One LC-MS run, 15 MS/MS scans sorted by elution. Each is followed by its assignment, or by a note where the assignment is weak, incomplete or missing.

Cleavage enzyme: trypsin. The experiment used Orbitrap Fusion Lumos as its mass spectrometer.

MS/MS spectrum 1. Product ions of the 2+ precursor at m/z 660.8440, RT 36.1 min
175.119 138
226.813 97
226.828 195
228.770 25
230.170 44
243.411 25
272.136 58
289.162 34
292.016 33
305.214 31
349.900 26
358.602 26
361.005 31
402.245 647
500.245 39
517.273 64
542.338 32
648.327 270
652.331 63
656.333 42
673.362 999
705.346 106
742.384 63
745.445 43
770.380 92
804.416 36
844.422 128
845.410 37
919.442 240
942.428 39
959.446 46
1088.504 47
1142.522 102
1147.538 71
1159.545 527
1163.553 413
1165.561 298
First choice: (tmtpro)-GNGN(deam)GVDLNR (95%); (tmtpro)-GN(deam)GNGVDLNR (5%)
Mods: a TMTpro tag on the N-terminus and deamidation on N4
Explained intensity: 57%
Bond coverage: 8 of 9
Protein: Putative carboxypeptidase (Bd1776, Q6MM67)
Peak annotations (top candidate): 175.12 [y1] | 289.16 [y2] | 402.25 [y3] | 517.27 [y4] | 673.36 [y6] | 845.41 [y8] | 959.45 [y9] | 648.33 [b4] | 705.35 [b5] | 804.42 [b6] | 919.44 [b7] | 272.14 [y2-NH3] | 500.25 [y4-NH3] | 656.33 [y6-NH3] | 770.38 [y7-H2O] | 942.43 [y9-NH3] | 652.33 [precursor-NH3^2+] | 305.21 [tag ion]

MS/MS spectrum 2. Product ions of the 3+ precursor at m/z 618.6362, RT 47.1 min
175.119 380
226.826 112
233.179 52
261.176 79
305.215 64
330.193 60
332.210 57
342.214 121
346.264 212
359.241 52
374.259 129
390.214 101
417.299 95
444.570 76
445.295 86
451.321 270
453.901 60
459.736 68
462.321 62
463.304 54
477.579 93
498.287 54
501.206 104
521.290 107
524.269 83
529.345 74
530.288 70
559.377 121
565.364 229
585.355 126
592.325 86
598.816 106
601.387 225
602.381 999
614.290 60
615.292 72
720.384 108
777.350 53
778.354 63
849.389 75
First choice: (tmtpro)-TDAQNTAAYIGN(-nh3)GDR (65%)
Peak annotations: 175.12 [y1] | 501.21 [y5] | 614.29 [y6] | 777.35 [y7] | 521.29 [b2] | 592.33 [b3] | 720.38 [b4] | 305.22 [tag ion]

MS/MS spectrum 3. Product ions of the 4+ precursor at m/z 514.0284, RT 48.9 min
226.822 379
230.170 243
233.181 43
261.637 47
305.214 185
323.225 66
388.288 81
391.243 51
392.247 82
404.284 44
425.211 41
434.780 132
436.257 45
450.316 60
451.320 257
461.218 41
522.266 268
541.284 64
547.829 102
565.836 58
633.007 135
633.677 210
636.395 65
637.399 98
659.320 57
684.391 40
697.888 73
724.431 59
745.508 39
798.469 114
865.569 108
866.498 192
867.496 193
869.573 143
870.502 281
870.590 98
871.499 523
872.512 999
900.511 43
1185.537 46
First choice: (tmtpro)-MK(tmtpro)PEWNHPYSR (90%)
Mods: a TMTpro tag on the N-terminus and a TMTpro tag on K2
Explained intensity: 17%
Bond coverage: 6 of 10
Protein: Glycine dehydrogenase (decarboxylating) (gcvP, Q6MPZ6)
Peak annotations: 425.21 [y3] | 522.27 [y4] | 261.64 [y4^2+] | 659.32 [y5] | 1185.54 [y9] | 436.26 [b1] | 434.78 [b2^2+] | 547.83 [b4^2+] | 697.89 [b6^2+] | 305.21 [tag ion]

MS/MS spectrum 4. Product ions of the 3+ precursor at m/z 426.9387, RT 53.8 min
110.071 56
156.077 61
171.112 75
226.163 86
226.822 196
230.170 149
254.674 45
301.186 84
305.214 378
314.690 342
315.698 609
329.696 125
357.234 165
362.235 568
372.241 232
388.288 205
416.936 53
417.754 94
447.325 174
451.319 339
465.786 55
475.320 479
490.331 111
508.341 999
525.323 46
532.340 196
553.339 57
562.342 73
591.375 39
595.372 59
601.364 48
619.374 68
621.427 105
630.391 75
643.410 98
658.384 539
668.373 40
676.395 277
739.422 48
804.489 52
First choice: (tmtpro)-GIGS(-h2o)GLGK(tmtpro) (80%)
Peak annotations: 451.32 [y1] | 226.16 [y1^2+] | 508.34 [y2] | 254.67 [y2^2+] | 621.43 [y3] | 804.49 [y6] | 362.24 [b1] | 475.32 [b2] | 532.34 [b3] | 601.36 [b4] | 658.38 [b5] | 490.33 [y2-H2O] | 447.33 [a2] | 630.39 [a5] | 171.11 [int. IG] | 305.21 [tag ion]

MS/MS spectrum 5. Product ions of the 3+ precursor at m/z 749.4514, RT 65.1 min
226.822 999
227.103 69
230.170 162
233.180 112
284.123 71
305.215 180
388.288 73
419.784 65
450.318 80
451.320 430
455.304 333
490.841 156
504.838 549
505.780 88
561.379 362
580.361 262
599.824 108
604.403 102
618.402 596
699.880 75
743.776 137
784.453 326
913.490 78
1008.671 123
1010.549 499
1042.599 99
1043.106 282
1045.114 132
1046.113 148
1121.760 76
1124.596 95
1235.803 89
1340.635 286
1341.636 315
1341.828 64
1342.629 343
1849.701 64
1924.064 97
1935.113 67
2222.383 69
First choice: (tmtpro)-TK(tmtpro)AVLNPEGFEK(tmtpro) picked at isotope +1 (99%)
Mods: a TMTpro tag on the N-terminus, a TMTpro tag on K2 and a TMTpro tag on K12
Explained intensity: 52%
Bond coverage: 9 of 11
Protein: Fumarate hydratase class I (fumB, Q6ML67)
Peak annotations: 451.32 [y1] | 580.36 [y2] | 784.45 [y4] | 913.49 [y5] | 1010.55 [y6] | 505.78 [y6^2+] | 1124.60 [y7] | 419.78 [b2^2+] | 455.30 [b3^2+] | 1008.67 [b4] | 504.84 [b4^2+] | 1121.76 [b5] | 561.38 [b5^2+] | 1235.80 [b6] | 618.40 [b6^2+] | 227.10 [int. PE] | 284.12 [int. PEG] | 305.22 [tag ion]

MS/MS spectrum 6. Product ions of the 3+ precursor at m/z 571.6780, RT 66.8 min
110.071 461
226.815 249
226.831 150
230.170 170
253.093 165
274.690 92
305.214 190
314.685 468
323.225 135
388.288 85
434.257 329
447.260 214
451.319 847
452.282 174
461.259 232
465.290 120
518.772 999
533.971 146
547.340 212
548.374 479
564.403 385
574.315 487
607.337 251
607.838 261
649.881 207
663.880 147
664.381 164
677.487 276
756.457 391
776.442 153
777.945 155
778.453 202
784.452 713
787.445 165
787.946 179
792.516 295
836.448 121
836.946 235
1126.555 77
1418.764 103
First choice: (tmtpro)-Q(-nh3)SAPLHDLLK(tmtpro) (70%)
Peak annotations: 451.32 [y1] | 564.40 [y2] | 677.49 [y3] | 792.52 [y4] | 465.29 [y5^2+] | 574.32 [b3] | 784.45 [b5] | 461.26 [b6^2+] | 518.77 [b7^2+] | 756.46 [a5] | 253.09 [int. HD] | 110.07 [imm(H)] | 305.21 [tag ion]

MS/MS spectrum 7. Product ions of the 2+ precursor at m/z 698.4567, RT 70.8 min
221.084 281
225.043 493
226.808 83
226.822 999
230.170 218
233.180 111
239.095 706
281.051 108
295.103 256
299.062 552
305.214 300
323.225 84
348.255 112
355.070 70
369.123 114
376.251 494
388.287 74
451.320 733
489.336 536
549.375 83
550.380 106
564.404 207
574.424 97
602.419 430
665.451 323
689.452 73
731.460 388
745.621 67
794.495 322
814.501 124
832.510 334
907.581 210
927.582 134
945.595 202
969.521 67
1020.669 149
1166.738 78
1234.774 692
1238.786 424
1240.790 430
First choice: (tmtpro)-ALIETIK(tmtpro) (85%); (tmtpro)-AILETLK(tmtpro) (10%)
Mods: a TMTpro tag on the N-terminus and a TMTpro tag on K7
Explained intensity: 46%
Bond coverage: 6 of 6
Protein: DNA-binding transcriptional regulator OxyR (B9G79_06215, A0A1Z3N6W4)
Peak annotations (top candidate): 451.32 [y1] | 564.40 [y2] | 665.45 [y3] | 794.50 [y4] | 907.58 [y5] | 1020.67 [y6] | 376.25 [b1] | 489.34 [b2] | 602.42 [b3] | 731.46 [b4] | 832.51 [b5] | 945.60 [b6] | 814.50 [b5-H2O] | 927.58 [b6-H2O] | 348.26 [a1] | 574.42 [a3] | 689.45 [precursor-H2O^2+] | 305.21 [tag ion]

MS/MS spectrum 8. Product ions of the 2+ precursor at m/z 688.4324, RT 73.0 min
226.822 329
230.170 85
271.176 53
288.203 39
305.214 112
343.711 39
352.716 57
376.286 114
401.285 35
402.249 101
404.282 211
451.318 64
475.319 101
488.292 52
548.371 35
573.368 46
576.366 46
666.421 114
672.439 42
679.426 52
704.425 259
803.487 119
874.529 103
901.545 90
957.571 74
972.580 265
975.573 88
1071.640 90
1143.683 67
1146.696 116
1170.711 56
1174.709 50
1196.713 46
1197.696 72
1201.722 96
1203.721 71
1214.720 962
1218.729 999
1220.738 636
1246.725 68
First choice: (tmtpro)-VATQVATILR (75%)
Peak annotations: 288.20 [y2] | 401.29 [y3] | 573.37 [y5] | 672.44 [y6] | 901.55 [y8] | 972.58 [y9] | 404.28 [b1] | 475.32 [b2] | 576.37 [b3] | 704.43 [b4] | 803.49 [b5] | 874.53 [b6] | 975.57 [b7] | 271.18 [y2-NH3] | 957.57 [b7-H2O] | 1071.64 [b8-NH3] | 376.29 [a1] | 548.37 [a3] | 679.43 [precursor-H2O^2+] | 305.21 [tag ion]

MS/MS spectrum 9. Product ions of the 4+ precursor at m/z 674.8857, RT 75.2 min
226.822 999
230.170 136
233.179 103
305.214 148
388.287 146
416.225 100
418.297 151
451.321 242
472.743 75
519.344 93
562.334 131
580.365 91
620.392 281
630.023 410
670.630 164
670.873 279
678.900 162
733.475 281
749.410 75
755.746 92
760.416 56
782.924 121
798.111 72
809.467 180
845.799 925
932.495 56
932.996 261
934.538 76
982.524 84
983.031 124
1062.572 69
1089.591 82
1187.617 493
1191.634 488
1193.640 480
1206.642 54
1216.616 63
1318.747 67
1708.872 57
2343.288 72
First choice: (tmtpro)-LTTLVSNVADK(tmtpro)DTQEK(tmtpro) with a sodium ion in place of a proton (+21.982 Da) (unlocalised) (90%)
Protein: Serine protein kinase (prkA, Q6MR70)
Peak annotations: 451.32 [y1] | 580.37 [y2] | 809.47 [y4] | 678.90 [y6^2+] | 782.92 [y8^2+] | 933.00 [y11^2+] | 982.52 [y12^2+] | 1089.59 [y14^2+] | 760.42 [y15^3+] | 418.30 [b1] | 519.34 [b2] | 620.39 [b3] | 733.48 [b4] | 670.63 [precursor-NH3^4+] | 305.21 [tag ion] | 983.03 [y12^2+ isotope]

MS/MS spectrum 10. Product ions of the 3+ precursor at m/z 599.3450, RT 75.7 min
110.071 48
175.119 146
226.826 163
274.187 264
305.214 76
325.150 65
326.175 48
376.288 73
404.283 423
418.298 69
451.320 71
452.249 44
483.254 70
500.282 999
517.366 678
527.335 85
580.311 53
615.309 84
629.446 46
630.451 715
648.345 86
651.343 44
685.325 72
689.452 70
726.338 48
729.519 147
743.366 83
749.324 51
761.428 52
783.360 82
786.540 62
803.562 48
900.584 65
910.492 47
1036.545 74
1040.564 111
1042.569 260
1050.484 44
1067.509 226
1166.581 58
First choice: (tmtpro)-VILVGN(-nh3)LGQDPEVR (30%); (tmtpro)-VILVGNLGQ(-nh3)DPEVR (20%)
Peak annotations (top candidate): 175.12 [y1] | 274.19 [y2] | 500.28 [y4] | 615.31 [y5] | 743.37 [y6] | 1067.51 [y10] | 1166.58 [y11] | 404.28 [b1] | 517.37 [b2] | 630.45 [b3] | 729.52 [b4] | 786.54 [b5] | 483.25 [y4-NH3] | 726.34 [y6-NH3] | 783.36 [y7-NH3] | 1050.48 [y10-NH3] | 376.29 [a1] | 325.15 [int. GN(-nh3)LG] | 305.21 [tag ion]

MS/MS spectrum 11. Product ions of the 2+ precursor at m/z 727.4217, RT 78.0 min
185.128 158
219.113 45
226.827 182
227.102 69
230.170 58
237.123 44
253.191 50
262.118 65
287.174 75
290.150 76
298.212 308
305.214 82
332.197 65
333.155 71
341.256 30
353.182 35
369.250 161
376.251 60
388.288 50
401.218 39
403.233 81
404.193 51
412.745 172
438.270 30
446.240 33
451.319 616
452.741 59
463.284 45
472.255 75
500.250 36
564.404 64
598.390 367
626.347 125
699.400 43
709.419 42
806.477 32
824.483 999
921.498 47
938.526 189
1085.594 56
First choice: ALIAFNPEFK(tmtpro) (99%)
Mods: a TMTpro tag on K10
Explained intensity: 70%
Bond coverage: 7 of 9
Protein: Small ribosomal subunit protein uS9 (rpsI, Q6MQH4)
Peak annotations: 451.32 [y1] | 598.39 [y2] | 824.48 [y4] | 938.53 [y5] | 1085.59 [y6] | 185.13 [b2] | 298.21 [b3] | 369.25 [b4] | 709.42 [y3-H2O] | 806.48 [y4-H2O] | 921.50 [y5-NH3] | 341.26 [a4] | 219.11 [int. AF] | 227.10 [int. PE] | 262.12 [int. FN] | 332.20 [int. IAF] | 333.16 [int. AFN] | 446.24 [int. IAFN] | 305.21 [tag ion]

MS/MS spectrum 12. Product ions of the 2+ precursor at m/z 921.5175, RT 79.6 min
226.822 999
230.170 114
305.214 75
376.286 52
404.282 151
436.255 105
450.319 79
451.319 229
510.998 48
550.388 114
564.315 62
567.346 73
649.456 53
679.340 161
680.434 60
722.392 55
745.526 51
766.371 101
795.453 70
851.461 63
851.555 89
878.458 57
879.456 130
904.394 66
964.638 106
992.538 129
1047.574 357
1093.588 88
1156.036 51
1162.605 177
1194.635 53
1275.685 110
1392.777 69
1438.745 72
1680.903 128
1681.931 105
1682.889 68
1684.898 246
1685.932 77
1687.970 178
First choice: (tmtpro)-VYLN(deam)GSLSTLNSLR (80%)
Peak annotations: 1047.57 [y10] | 1162.61 [y11] | 1275.69 [y12] | 1438.75 [y13] | 404.28 [b1] | 567.35 [b2] | 680.43 [b3] | 795.45 [b4] | 376.29 [a1] | 305.21 [tag ion]

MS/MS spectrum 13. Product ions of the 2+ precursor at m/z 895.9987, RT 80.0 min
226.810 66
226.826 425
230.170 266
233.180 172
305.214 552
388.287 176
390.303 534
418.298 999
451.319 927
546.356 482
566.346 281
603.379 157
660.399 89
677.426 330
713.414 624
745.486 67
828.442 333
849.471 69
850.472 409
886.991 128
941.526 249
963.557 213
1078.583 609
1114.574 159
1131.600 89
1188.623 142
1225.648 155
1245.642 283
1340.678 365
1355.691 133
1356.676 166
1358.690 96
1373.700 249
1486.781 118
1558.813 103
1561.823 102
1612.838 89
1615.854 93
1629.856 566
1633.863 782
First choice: (tmtpro)-IQGGW(kyn)LDFDK(tmtpro) (90%)
Mods: a TMTpro tag on the N-terminus, oxidation to kynurenine on W5 and a TMTpro tag on K10
Explained intensity: 70%
Bond coverage: 9 of 9
Protein: Large ribosomal subunit protein uL1 (rplA, Q6MJ04)
Peak annotations: 451.32 [y1] | 566.35 [y2] | 713.41 [y3] | 828.44 [y4] | 941.53 [y5] | 1131.60 [y6] | 1188.62 [y7] | 1245.64 [y8] | 1373.70 [y9] | 418.30 [b1] | 546.36 [b2] | 603.38 [b3] | 660.40 [b4] | 850.47 [b5] | 963.56 [b6] | 1078.58 [b7] | 1225.65 [b8] | 1340.68 [b9] | 1114.57 [y6-NH3] | 1355.69 [y9-H2O] | 1356.68 [y9-NH3] | 390.30 [a1] | 886.99 [precursor-H2O^2+] | 305.21 [tag ion]

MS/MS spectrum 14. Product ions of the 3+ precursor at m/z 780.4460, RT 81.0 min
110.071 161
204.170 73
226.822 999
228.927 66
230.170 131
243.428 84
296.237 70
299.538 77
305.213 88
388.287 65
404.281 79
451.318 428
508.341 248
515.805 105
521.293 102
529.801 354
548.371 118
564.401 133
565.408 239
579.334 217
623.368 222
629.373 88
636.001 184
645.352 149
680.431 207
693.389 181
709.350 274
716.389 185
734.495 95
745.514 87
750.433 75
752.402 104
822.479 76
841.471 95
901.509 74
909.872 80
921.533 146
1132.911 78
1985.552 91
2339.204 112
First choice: (tmtpro)-VLYPGSHVVEIFAN(deam)GK(tmtpro) (90%)
Mods: a TMTpro tag on the N-terminus, deamidation on N14 and a TMTpro tag on K16
Explained intensity: 38%
Bond coverage: 10 of 15
Protein: Putative DNA alkylation repair enzyme (Bd1342, Q6MNB7)
Peak annotations: 451.32 [y1] | 508.34 [y2] | 623.37 [y3] | 841.47 [y5] | 404.28 [b1] | 680.43 [b3] | 921.53 [b6] | 529.80 [b7^2+] | 579.33 [b8^2+] | 693.39 [b10^2+] | 110.07 [imm(H)] | 305.21 [tag ion]

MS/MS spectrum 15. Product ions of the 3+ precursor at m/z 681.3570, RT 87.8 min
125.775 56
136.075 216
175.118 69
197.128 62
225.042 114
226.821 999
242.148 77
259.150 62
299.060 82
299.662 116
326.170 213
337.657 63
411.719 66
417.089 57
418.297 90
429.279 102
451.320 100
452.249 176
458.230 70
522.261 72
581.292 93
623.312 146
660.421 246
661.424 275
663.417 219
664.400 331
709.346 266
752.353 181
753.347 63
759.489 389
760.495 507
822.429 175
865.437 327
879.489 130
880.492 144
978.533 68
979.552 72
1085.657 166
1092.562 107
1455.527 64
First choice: (tmtpro)-M(ox)Q(deam)QLQNIIETAFER (95%); (tmtpro)-M(ox)QQ(deam)LQNIIETAFER (5%)
Mods: a TMTpro tag on the N-terminus, oxidation on M1 and deamidation on Q2
Explained intensity: 25%
Bond coverage: 11 of 13
Peak annotations (top candidate): 175.12 [y1] | 522.26 [y4] | 623.31 [y5] | 752.35 [y6] | 865.44 [y7] | 978.53 [y8] | 1092.56 [y9] | 452.25 [b1] | 581.29 [b2] | 709.35 [b3] | 822.43 [b4]